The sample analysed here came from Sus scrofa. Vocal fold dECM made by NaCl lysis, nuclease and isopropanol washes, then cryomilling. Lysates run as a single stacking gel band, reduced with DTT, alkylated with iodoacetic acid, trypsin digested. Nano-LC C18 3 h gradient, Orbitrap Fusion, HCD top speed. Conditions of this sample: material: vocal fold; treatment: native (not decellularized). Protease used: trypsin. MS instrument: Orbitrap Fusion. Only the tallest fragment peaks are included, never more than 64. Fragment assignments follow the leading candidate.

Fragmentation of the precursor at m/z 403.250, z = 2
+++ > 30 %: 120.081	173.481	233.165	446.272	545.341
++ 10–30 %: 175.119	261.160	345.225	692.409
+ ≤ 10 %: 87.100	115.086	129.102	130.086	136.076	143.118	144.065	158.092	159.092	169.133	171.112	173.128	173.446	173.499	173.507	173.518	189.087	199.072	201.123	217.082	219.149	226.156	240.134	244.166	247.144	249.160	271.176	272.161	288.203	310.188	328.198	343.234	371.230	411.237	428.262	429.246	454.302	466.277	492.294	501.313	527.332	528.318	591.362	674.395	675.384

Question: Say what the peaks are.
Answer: 175.119 [y1 +R], 288.203 [y2 +I], 345.225 [y3 +G], 446.272 [y4 +T], 545.341 [y5 +V], 692.409 [y6 +F], 261.160 [b2 +LF], 158.092 [y1-NH3], 271.176 [y2-NH3], 328.198 [y3-NH3], 428.262 [y4-H2O], 429.246 [y4-NH3], 527.332 [y5-H2O], 528.318 [y5-NH3], 674.395 [y6-H2O], 675.384 [y6-NH3], 233.165 [a2], 143.118 [int. GI-CO], 171.112 [int. GI], 173.128 [int. VT-CO], 201.123 [int. VT], 219.149 [int. FV-CO], 247.144 [int. FV], 272.161 [int. TGI], 371.230 [int. VTGI], 120.081 [Imm-F]

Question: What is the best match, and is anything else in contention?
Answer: {"LFVTGIR": "firm"}

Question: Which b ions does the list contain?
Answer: b2.